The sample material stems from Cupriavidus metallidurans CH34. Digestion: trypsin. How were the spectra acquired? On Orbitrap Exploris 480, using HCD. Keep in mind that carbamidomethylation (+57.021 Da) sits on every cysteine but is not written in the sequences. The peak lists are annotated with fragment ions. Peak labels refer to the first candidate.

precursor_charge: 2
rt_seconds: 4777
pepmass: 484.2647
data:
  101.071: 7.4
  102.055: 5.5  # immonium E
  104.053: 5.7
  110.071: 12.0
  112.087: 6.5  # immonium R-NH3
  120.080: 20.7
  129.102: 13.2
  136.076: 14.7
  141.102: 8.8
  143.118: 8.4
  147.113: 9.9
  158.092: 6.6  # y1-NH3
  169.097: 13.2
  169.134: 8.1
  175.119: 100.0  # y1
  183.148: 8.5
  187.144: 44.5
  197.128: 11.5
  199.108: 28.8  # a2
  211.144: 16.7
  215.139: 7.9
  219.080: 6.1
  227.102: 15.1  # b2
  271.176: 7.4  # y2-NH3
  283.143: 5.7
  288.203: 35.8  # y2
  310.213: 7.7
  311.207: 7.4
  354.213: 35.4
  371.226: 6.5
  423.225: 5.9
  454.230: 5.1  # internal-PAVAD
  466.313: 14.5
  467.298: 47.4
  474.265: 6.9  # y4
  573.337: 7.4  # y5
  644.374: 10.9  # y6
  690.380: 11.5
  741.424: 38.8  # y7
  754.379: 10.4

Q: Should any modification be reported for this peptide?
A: No modification to report.

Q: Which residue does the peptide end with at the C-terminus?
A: That is arginine (R).

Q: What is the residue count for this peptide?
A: 9 amino acid residues.

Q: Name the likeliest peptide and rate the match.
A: PEPAVADLR - very high, 99%

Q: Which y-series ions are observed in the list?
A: y1, y2, y4, y5, y6 and y7.

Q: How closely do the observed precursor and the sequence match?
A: +1.4 ppm, based on a calculated m/z of 484.2640.